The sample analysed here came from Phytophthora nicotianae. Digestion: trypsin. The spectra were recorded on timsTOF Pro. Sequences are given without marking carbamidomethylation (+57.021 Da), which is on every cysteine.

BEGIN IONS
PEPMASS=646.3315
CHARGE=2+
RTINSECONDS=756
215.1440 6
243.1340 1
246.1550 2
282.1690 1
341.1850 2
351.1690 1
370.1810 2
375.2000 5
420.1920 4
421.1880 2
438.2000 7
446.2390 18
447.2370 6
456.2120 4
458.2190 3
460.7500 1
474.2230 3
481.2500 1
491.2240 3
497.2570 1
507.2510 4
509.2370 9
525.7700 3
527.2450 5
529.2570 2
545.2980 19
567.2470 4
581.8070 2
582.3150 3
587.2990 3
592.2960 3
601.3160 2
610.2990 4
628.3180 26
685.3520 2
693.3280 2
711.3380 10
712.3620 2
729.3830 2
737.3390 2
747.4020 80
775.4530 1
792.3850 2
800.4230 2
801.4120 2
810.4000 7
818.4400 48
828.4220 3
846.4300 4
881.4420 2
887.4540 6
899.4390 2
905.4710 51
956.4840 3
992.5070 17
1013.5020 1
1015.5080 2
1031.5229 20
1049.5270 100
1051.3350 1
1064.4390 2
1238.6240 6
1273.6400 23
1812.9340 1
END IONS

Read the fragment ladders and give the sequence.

At charge 2+, a precursor m/z of 646.3315 gives a neutral mass of 1290.648 Da.

In the y series, reading runs from the C-terminus and begins at water plus a proton (19.018):
y2 246.1550: +227.1372 = a gap (could be A + R, or L/I + N, or Q + V, in either order)
y3 375.2000: +129.0450 = E
y4 446.2390: +71.0390 = A
y5 545.2980: +99.0590 = V
y7 747.4020: +202.1040 = tentatively T + T
y8 818.4400: +71.0380 = A
y9 905.4710: +87.0310 = S
y10 992.5070: +87.0360 = S
y11 1049.5270: +57.0200 = G
Delta (MH+ - last y): 242.13 = a gap (could be E + L/I, or K + N, in either order)

b series | from N-terminus | start H+ (1.007):
b2 243.1340: +242.1267 = a gap (could be E + L/I, or K + N, in either order)
b ion 474.2230: +231.0890 = a gap (residues unknown)
b ion 846.4300: +372.2070 = a gap (residues unknown)

Partial sequence: {242.1267}GSSA{202.1040}VAE{227.1372}.

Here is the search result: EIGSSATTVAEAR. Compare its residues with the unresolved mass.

242.1267 = EI (calculated 242.127)
202.1040 = TT (calculated 202.095)
227.1372 = AR (calculated 227.138)
Peptide mass: 1290.642 Da (calculated).

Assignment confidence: near certain
Ions assigned:
m/z 243.1340: b2
m/z 246.1550: y2
m/z 375.2000: y3
m/z 446.2390: y4
m/z 456.2120: b5-18
m/z 474.2230: b5
m/z 527.2450: b6-18
m/z 545.2980: y5
m/z 581.8070: y12(2+)
m/z 729.3830: y7-18
m/z 747.4020: y7
m/z 800.4230: y8-18
m/z 801.4120: y8-17
m/z 818.4400: y8
m/z 828.4220: b9-18
m/z 846.4300: b9
m/z 887.4540: y9-18
m/z 899.4390: b10-18
m/z 905.4710: y9
m/z 992.5070: y10
m/z 1031.5229: y11-18
m/z 1049.5270: y11